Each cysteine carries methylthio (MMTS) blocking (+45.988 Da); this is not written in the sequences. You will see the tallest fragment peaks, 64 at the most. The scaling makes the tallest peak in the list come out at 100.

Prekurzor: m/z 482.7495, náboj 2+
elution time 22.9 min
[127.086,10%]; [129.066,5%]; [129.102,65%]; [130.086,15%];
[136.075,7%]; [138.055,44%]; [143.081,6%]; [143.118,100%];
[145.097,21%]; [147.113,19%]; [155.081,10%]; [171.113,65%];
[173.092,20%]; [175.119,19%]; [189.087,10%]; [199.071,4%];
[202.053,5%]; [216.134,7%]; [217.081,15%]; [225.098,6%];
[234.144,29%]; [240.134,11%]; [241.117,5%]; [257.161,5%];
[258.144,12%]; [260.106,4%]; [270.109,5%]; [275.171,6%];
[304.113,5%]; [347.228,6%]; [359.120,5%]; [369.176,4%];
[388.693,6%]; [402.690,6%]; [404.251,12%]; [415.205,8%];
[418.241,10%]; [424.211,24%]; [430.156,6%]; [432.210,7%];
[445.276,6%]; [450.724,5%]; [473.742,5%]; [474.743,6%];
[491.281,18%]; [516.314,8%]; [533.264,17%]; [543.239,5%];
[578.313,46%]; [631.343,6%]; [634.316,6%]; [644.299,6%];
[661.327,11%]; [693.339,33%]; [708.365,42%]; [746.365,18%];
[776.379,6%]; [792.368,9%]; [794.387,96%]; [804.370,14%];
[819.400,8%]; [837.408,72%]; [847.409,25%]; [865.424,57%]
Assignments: y1 +K 147.113, y2 +S 234.144, y3 +L 347.228, y4 +G 404.251, y5 +S 491.281, y6 +S 578.313, y7 +D 693.339, y8 +T 794.387, y9 +A 865.424, b2 +VA 171.113, y1-H2O 129.102, y1-NH3 130.086, y2-H2O 216.134, y8-H2O 776.379, y8-H2O++ 388.693, y9-H2O 847.409, y9-H2O++ 424.211, b4-H2O 369.176, b6-H2O 543.239, a2 143.118, prec-H2O++ 473.742, internal AT-CO 145.097, internal AT-H2O 155.081, internal AT 173.092, internal TD-CO 189.087, internal TD-H2O 199.071, internal TD 217.081, internal SGL-H2O 240.134, internal SGL 258.144, internal TDS 304.113
Ranked matches:
1. VATDSSGLSK [high]
Elemental formula: C39H69N11O17; Monoisotopic mass: 963.4873 Da; Intensity explained: 65%; Bonds covered: 9 of 9; Observed mass: 963.484 Da; Stretches of unproven order: none

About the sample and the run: The specimen is from Marchantia polymorpha. The sample was digested using trypsin. MS/MS on Orbitrap Exploris 480, fragmentation by HCD.